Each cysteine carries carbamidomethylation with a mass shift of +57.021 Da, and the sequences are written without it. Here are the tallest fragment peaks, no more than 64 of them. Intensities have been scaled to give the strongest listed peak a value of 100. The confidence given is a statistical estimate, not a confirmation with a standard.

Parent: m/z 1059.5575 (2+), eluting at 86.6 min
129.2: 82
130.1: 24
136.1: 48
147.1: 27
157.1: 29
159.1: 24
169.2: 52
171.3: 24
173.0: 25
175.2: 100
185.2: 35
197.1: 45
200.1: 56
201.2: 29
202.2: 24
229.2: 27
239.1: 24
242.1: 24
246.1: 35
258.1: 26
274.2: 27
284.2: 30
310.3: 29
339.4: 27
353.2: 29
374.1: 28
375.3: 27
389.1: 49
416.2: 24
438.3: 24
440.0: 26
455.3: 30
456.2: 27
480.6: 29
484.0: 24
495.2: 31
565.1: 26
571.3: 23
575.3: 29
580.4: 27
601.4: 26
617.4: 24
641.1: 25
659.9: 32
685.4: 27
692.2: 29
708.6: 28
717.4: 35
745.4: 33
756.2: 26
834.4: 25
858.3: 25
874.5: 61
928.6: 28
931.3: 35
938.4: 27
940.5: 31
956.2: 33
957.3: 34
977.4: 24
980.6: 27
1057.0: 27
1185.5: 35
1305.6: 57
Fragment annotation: y1 +R 175.2, y7 717.4, y13 1305.6, y1-H2O 157.1
Putative peptide: DKPVLFLGDTTLTGGELADR - probable
Modifications: none
Elemental formula: C93H152N24O32
Intensity explained: 11%
Bonds covered: 3 of 19
Measured neutral mass: 2117.100 Da
Stretches of unproven order: D1-L7, G8-T13, G14-D19

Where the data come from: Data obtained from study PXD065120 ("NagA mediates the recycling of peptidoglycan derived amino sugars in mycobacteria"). Sample source (organism): Mycolicibacterium smegmatis. The sample: material: whole cells; medium: Middlebrook 7H9; time: mid-exponential phase (OD600 0.8); genotype: nagA deletion mutant. The enzyme used for digestion was trypsin. Acquisition was done on Orbitrap Fusion. Fragment m/z values are accurate only to about 0.5.